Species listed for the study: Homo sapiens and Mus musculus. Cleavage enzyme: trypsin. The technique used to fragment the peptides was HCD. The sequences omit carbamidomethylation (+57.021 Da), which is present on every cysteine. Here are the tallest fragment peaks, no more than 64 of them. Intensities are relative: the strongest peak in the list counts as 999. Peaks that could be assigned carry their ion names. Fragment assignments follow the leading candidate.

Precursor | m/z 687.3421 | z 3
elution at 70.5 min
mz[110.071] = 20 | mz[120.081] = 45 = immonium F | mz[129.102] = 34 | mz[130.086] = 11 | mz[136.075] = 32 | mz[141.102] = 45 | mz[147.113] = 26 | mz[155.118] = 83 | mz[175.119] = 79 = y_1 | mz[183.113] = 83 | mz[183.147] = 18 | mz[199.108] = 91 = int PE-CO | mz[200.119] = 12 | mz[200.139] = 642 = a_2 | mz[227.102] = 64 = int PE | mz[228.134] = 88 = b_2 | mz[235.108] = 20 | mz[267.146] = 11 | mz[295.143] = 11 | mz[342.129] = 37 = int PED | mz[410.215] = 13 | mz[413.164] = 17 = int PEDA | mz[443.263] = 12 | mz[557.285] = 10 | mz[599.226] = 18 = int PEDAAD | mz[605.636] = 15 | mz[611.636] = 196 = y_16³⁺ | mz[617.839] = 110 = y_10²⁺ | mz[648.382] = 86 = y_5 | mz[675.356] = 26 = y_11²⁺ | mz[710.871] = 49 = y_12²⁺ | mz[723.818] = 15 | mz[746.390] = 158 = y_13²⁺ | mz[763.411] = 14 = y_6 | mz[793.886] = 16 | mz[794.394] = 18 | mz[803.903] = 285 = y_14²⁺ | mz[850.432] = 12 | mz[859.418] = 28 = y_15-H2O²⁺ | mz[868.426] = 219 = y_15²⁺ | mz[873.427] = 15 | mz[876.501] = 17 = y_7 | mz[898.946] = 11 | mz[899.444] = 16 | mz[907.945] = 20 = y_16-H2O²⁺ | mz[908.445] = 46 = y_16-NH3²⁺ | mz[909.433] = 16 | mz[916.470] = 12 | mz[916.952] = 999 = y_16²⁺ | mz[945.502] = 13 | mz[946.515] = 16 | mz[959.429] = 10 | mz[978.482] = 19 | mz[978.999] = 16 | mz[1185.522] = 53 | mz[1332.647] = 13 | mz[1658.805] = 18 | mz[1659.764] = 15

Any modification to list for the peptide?
None to report.

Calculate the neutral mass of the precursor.
First m/z − 1.00728, then × 3: 2059.004 Da.

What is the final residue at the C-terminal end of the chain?
R (arginine).

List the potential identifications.
1. NIPEDAADMARLDFNLVR [0.99]